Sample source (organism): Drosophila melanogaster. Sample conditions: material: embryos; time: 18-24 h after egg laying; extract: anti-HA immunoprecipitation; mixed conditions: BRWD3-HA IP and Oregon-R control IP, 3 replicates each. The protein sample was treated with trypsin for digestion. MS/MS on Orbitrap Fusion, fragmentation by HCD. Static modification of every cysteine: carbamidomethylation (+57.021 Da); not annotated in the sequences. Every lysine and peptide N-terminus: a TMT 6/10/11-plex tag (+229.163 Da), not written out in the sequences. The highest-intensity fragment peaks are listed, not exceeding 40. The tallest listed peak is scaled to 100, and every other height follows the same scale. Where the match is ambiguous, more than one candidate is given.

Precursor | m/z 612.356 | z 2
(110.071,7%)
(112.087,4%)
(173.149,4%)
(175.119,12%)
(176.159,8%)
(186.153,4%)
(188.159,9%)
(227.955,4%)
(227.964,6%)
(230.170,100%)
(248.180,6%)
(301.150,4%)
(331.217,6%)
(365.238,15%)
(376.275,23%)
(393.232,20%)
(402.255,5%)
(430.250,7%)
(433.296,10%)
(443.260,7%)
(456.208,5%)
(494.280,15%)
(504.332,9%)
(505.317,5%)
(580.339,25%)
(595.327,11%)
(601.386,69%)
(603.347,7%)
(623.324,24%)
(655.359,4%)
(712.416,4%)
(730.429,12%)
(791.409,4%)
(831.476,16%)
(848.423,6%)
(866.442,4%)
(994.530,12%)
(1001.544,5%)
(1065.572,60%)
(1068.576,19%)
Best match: YTEPAGK (prob. 99%)
Formula: C50[13C]8H92N10[15N]2O16
Calculated mass: 1222.6963 Da
Explained intensity: 59%
Bonds covered: 6 of 6
Observed mass: 1222.697 Da
Residues whose order the peaks leave open: none
Marked peaks: 230.170 = cleaved tag | 365.238 = a1 | 376.275 = y1 | 393.232 = b1 | 433.296 = y2 | 494.280 = b2 | 504.332 = y3 | 595.327 = a3 | 601.386 = y4 | 603.347 = parent-H2O^2 | 623.324 = b3 | 712.416 = y5-H2O | 730.429 = y5 | 791.409 = b5 | 831.476 = y6